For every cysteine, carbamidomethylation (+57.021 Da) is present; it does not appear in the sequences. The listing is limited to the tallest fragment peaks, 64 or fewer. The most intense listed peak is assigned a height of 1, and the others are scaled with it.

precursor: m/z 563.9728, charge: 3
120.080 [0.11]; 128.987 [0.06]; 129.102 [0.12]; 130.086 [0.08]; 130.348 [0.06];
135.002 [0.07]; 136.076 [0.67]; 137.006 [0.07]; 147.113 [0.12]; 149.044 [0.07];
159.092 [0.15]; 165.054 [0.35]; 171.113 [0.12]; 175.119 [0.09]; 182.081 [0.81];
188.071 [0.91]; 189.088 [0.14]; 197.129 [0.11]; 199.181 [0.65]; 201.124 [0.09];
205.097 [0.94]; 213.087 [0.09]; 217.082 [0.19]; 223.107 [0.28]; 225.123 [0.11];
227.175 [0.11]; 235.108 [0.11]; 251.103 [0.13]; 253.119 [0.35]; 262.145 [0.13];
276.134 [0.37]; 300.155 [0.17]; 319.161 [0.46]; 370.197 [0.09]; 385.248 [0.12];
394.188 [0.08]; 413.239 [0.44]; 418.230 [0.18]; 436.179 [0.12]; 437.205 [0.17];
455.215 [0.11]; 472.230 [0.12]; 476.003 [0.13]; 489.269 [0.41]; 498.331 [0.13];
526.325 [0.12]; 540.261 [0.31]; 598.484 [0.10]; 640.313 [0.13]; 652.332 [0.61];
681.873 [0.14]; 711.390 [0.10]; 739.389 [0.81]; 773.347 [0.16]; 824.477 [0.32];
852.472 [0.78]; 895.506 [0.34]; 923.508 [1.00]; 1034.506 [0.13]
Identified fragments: y1 +K = 147.113; y2 +D = 262.145; y3 +G = 319.161; y4 +V = 418.230; y5 +A = 489.269; y6 +Y = 652.332; b2 +IL = 227.175; b4 +DA = 413.239; b5 +L = 526.325; y1-H2O = 129.102; y1-NH3 = 130.086; a2 = 199.181; a4 = 385.248; a5 = 498.331; int. LDA = 300.155; imm Y = 136.076
Likeliest peptide: ILDALLEGNVYAVGDK
Confidence: 99%
Modified residues: none
Formula: C76H124N18O25
Monoisotopic mass: 1688.8985 Da
Matched intensity: 29%
Bond coverage: 9 of 15
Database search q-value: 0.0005
From protein: Glutathione S-transferase 1-1-like (LOC113497008, A0A7E5VV92)
Residues: 198-213
Taxon: Trichoplusia ni

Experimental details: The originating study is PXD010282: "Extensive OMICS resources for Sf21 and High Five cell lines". The study covers Spodoptera frugiperda and Trichoplusia ni. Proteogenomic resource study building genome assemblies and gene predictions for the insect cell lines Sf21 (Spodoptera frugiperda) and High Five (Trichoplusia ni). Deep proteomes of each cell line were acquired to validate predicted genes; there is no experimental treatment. Recorded for this sample: strain: High Five; material: cells; extract: tryptic peptides, high pH reversed-phase prefractionated; method: MaxQuant Andromeda peak list, HCD FTMS. Protease for the digest: trypsin. Fragment peaks have been charge-reduced to 1+ wherever their charge could be determined.